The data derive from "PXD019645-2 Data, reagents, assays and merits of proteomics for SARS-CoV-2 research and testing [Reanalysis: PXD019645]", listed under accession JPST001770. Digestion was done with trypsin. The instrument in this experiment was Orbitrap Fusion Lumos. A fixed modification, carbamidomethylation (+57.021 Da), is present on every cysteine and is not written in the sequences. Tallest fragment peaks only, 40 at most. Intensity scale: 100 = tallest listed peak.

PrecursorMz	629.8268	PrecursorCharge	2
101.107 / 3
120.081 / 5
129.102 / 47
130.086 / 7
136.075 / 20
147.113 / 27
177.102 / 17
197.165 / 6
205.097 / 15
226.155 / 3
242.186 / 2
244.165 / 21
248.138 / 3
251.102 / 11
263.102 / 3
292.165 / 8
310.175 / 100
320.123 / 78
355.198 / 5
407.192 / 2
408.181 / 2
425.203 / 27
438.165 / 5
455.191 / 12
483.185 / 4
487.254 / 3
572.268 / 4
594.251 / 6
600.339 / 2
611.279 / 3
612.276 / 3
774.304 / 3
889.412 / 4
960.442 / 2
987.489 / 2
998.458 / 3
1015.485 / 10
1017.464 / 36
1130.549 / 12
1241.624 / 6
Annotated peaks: y1 at 147.113, y2 at 244.165, y4 at 487.254, y5 at 600.339, y7 at 889.412, y8 at 960.442, y9 at 1017.464, y10 at 1130.549, b2 at 242.186, b9 at 1015.485, y1-H2O at 129.102, y1-NH3 at 130.086, y2-H2O at 226.155, y3-H2O at 355.198, b9-NH3 at 998.458, a1 at 101.107, a9 at 987.489
Best candidate: KIGACELNEPK
Confidence in the match: 99%
Next best: none close
Mods: only the fixed ones; Formula: C53H91N15O18S; Theoretical neutral mass: 1257.6387 Da; Error: +0.3 ppm; Share of listed intensity explained: 36%; Cleavages seen: 8 of 10; Observed mass: 1257.639 Da